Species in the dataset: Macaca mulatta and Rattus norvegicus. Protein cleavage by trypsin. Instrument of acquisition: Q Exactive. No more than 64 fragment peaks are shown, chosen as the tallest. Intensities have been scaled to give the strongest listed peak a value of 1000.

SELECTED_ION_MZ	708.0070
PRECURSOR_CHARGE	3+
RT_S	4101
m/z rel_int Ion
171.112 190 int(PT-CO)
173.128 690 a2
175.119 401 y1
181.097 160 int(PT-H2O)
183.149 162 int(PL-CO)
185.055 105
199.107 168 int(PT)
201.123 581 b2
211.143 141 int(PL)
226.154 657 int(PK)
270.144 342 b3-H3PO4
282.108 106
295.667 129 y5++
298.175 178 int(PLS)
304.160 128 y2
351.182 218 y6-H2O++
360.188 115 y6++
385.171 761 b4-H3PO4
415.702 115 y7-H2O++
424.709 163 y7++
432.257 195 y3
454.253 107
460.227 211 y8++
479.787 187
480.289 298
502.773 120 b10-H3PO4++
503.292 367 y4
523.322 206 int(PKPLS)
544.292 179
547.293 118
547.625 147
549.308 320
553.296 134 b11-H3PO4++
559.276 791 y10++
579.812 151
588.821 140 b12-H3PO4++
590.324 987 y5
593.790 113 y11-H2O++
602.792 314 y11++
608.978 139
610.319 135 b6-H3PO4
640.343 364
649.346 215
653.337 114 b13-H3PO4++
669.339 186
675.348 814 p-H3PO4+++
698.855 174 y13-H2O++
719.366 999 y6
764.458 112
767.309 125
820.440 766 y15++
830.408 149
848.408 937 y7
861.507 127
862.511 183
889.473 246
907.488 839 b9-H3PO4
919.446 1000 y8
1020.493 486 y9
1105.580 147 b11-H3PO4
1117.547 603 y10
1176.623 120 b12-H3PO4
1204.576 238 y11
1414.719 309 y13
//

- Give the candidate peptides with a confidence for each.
  SLS(+79.97)DPKPLSPTAEESAKER
Assignment confidence: 0.85
Runners-up: S(+79.97)LSDPKPLSPTAEESAKER (confidence 0.15)

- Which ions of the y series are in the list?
  y1, y2, y3, y4, y5, y6, y7, y8, y9, y10, y11, y13 and y15.